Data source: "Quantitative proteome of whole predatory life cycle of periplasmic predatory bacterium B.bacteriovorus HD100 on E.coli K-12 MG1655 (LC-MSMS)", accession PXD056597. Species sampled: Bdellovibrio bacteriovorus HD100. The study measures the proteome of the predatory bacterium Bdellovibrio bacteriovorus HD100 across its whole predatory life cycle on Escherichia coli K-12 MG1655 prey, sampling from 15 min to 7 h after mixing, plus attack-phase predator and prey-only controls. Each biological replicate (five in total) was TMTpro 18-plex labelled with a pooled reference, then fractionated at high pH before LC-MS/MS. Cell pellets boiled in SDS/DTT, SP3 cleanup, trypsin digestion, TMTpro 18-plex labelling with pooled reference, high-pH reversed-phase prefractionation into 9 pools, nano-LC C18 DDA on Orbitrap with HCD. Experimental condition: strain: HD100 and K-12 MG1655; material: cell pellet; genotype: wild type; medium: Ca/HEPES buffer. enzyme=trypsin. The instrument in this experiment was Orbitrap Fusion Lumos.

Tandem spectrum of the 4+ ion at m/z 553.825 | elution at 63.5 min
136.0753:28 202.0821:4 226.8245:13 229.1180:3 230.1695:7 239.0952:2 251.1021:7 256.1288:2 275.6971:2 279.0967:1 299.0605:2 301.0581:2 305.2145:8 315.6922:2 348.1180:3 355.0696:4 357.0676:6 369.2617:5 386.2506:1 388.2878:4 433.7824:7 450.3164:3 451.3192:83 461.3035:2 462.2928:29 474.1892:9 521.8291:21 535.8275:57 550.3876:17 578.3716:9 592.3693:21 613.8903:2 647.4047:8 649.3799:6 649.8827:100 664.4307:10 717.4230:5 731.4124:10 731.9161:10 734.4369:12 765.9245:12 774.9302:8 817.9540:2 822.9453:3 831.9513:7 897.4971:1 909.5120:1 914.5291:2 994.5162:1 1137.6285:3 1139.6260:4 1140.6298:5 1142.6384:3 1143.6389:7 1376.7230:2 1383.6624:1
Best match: [TMTpro]-K[TMTpro]EGFIDYSNVK[TMTpro] [99%]
Mods: a TMTpro tag on the N-terminus, a TMTpro tag on K1 and a TMTpro tag on K11; Elemental formula: C83[13C]21H165N17[15N]6O28; Intensity explained: 78%; Bonds covered: 10 of 10; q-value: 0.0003; Protein's organism: Bdellovibrio bacteriovorus; Measured neutral mass: 2211.271 Da; Order taken from the database: none
Matched peaks:
136.08: immonium Y
202.08: SN internal
229.12: ID internal
251.10: YS internal
275.70: y2 2+
279.10: DY internal
305.21: intact tag
369.26: b1 2+
433.78: b2 2+
451.32: y1
462.29: b3 2+
535.83: b4 2+
550.39: y2
592.37: b5 2+
647.40: y3-NH3
649.88: b6 2+
664.43: y3
731.41: b7 2+
731.92: b7 2+ M+1
734.44: y4-NH3
765.92: b8-H2O 2+
774.93: b8 2+
822.95: b9-H2O 2+
831.95: b9 2+
897.50: y5-NH3
914.53: y5
1142.64: y7